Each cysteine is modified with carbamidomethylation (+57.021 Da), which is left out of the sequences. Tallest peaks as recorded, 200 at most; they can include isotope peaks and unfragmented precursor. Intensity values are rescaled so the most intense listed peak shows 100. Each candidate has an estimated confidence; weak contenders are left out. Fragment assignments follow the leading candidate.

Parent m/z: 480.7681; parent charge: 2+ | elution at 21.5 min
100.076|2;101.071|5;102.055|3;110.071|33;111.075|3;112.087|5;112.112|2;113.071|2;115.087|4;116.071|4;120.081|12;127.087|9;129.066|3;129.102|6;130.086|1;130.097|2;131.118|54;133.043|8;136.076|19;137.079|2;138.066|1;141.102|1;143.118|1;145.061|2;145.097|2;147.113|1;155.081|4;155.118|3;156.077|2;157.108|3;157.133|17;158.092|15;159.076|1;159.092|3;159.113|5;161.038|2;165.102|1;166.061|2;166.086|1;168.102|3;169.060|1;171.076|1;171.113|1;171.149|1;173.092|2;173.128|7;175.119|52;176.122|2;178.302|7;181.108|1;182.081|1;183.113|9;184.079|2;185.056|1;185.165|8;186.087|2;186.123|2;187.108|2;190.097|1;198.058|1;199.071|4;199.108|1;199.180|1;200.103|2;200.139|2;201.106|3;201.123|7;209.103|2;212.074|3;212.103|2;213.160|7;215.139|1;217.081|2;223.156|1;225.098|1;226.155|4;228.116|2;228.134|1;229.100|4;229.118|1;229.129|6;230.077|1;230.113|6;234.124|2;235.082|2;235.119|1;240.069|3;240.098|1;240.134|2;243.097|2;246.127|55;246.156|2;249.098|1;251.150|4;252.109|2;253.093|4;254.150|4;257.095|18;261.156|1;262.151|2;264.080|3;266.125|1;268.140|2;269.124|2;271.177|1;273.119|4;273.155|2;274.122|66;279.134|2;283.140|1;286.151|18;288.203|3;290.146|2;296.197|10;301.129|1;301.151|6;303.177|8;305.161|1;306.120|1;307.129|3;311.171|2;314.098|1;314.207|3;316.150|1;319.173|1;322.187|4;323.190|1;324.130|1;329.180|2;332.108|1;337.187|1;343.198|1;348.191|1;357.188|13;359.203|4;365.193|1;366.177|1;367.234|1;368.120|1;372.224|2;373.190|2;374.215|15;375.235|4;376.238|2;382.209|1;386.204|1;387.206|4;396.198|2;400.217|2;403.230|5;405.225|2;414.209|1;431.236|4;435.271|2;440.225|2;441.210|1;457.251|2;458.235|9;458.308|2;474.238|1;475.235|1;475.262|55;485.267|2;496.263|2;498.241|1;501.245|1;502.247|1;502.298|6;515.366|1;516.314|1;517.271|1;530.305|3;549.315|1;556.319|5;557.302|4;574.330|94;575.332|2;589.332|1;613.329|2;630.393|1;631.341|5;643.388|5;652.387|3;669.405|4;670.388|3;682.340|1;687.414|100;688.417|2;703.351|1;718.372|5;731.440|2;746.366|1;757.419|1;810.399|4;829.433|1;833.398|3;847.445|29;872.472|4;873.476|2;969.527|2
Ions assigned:
mz,ion
175.119,y(1)
246.156,y(2)
303.177,y(3)
374.215,y(4)
475.262,y(5)
574.330,y(6)
687.414,y(7)
847.445,y(8)
274.122,b(2)
387.206,b(3)
157.108,y(1)-18
158.092,y(1)-17
229.129,y(2)-17
286.151,y(3)-17
357.188,y(4)-17
457.251,y(5)-18
458.235,y(5)-17
556.319,y(6)-18
557.302,y(6)-17
669.405,y(7)-18
670.388,y(7)-17
829.433,y(8)-18
246.127,a(2)
101.071,internal AG-28
129.066,internal AG
145.097,internal TA-28
155.081,internal TA-18
173.092,internal TA
173.128,internal VT-28
183.113,internal VT-18
185.165,internal IV-28
200.103,internal AGA
201.123,internal VT
212.103,internal TAG-18
213.160,internal IV
230.113,internal TAG
296.197,internal IVT-18
301.151,internal TAGA
314.207,internal IVT
329.180,internal VTAG
373.190,internal CIV
474.238,internal CIVT
112.087,immonium R-17
133.043,immonium C(cam)
176.122,y(1)+i
575.332,y(6)+i
688.417,y(7)+i
Ranked matches:
1) LCIVTAGAR: 99%
Theoretical neutral mass: 959.5222 Da
Mass error: -0.6 ppm
Intensity explained: 59%
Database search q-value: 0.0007
Residues whose order the peaks leave open: none

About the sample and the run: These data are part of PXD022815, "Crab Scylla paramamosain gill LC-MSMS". organism=Scylla paramamosain. The peptides result from digestion with trypsin. These are HCD spectra acquired on Orbitrap Fusion Lumos.